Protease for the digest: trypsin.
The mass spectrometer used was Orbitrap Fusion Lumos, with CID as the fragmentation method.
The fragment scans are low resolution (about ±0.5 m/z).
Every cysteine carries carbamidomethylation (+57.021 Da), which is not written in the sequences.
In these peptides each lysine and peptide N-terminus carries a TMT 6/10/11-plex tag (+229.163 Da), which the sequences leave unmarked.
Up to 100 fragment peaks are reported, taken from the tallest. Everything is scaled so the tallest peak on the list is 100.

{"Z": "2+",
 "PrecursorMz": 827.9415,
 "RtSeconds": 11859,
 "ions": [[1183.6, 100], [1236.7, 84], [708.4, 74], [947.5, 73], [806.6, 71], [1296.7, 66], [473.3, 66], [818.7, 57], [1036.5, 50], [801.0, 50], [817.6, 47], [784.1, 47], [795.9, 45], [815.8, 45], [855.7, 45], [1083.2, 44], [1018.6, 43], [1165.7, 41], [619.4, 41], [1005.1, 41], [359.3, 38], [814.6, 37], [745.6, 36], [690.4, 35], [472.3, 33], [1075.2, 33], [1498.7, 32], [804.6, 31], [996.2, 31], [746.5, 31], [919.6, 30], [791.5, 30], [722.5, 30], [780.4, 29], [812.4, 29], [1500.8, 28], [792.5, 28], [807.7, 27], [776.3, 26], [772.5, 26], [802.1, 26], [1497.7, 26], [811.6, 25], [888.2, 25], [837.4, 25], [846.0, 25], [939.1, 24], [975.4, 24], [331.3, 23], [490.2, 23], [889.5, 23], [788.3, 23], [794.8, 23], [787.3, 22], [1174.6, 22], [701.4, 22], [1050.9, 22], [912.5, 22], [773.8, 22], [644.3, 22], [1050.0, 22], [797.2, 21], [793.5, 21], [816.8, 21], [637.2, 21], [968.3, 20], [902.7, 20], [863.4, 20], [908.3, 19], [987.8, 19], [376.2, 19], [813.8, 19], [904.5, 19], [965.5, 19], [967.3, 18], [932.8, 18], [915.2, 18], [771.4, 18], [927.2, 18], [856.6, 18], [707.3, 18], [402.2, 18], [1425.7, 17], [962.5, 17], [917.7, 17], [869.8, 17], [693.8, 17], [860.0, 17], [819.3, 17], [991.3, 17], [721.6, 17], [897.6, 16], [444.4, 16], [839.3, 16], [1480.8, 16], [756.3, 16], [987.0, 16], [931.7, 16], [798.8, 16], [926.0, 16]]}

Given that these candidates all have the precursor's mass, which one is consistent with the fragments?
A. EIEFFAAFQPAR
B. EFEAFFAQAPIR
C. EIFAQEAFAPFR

EIFAQEAFAPFR (C). In terms of matched b and y ions, the counts are 5 for A, 5 for B and 18 for C.

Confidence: confident
Assigned peaks: 1183.6 -> y10, 1236.7 -> b9, 708.4 -> y6, 947.5 -> b6, 1296.7 -> y11, 818.7 -> p-H2O++, 1036.5 -> y9, 1018.6 -> b7, 1165.7 -> b8, 619.4 -> b3, 359.3 -> b1, 690.4 -> b4, 472.3 -> b2, 837.4 -> y7, 331.3 -> a1, 490.2 -> y4, 965.5 -> y8, 402.2 -> y3-NH3, 444.4 -> a2, 1480.8 -> b11